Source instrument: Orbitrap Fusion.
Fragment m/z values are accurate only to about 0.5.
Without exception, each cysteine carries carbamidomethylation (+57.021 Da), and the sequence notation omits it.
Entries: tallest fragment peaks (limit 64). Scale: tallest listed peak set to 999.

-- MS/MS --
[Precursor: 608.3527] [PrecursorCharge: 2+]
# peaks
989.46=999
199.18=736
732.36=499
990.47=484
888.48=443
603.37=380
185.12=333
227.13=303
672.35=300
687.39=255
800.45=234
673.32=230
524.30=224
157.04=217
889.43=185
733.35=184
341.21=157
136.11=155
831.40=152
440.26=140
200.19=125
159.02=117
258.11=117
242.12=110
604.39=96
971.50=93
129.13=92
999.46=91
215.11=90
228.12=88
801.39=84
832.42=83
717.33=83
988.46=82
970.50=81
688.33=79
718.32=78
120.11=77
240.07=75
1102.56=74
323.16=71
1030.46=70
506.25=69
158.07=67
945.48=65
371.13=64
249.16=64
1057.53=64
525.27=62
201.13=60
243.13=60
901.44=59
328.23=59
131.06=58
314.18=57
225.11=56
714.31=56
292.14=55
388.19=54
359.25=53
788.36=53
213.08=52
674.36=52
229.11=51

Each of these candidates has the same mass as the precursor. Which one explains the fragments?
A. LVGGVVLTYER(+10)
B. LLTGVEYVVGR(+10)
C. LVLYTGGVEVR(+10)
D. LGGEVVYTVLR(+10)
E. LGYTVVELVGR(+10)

B, i.e. LLTGVEYVVGR(+10). Matched b and y fragment ions: 6 for A, 12 for B, 3 for C, 5 for D and 5 for E.

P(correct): 0.99
What each peak is: 989.46 (y9); 199.18 (a2); 732.36 (y6); 990.47 (y9 iso1); 888.48 (y8); 603.37 (y5); 185.12 (y1); 227.13 (b2); 889.43 (y8 iso1); 733.35 (y6 iso1); 341.21 (y3); 136.11 (imm. Y); 831.40 (y7); 440.26 (y4); 242.12 (y2); 604.39 (y5 iso1); 971.50 (y9-H2O); 832.42 (y7 iso1); 1102.56 (y10); 323.16 (y3-H2O); 328.23 (b3); 225.11 (y2-NH3); 714.31 (y6-H2O)